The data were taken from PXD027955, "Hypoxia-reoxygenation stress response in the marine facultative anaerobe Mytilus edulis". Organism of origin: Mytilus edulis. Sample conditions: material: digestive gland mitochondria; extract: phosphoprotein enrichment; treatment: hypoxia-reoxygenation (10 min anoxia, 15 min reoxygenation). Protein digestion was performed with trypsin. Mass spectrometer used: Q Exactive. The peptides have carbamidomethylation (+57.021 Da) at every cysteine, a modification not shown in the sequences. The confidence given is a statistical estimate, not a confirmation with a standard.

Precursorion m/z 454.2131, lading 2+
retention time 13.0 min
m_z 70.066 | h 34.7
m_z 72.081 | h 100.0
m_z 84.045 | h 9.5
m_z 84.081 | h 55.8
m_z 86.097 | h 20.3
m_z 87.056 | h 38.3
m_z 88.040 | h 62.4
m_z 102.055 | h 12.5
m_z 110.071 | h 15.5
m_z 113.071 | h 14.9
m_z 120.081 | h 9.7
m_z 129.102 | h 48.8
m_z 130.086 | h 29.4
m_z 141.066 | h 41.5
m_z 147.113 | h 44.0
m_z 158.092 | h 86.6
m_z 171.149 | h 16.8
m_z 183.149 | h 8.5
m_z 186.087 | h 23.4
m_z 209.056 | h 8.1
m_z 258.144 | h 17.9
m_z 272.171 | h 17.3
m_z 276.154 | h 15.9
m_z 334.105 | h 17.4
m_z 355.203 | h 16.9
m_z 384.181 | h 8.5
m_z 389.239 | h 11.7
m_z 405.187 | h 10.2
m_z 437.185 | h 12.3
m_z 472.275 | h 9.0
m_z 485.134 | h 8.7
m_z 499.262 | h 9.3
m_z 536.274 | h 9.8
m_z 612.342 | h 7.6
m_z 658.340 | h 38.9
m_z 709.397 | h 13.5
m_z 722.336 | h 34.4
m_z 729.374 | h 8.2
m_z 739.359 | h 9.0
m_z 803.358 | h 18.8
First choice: NAGEM[Oxidation]IEK
Estimated probability: 99%
Mods: oxidation on M5; Elemental formula: C36H62N10O15S; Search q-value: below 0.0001; From protein: F-ATPase gamma subunit (MEDL_4040, A0A8S3PYB2); Species: Mytilus edulis; Observed mass: 906.412 Da; Order not fixed by the main ion series: N1-A2, G3-E4
Peaks accounted for:
84.045: imm(E-H2O)
84.081: imm(K-NH3)
86.097: imm(L/I)
87.056: a1
102.055: imm(E)
129.102: y1-H2O
130.086: y1-NH3
147.113: y1
158.092: a2
186.087: b2
258.144: y2-H2O
276.154: y2
334.105: int GEM[Oxidation]
389.239: y3
472.275: y4-CH4SO
536.274: y4
658.340: y6-CH4SO
722.336: y6
729.374: y7-CH4SO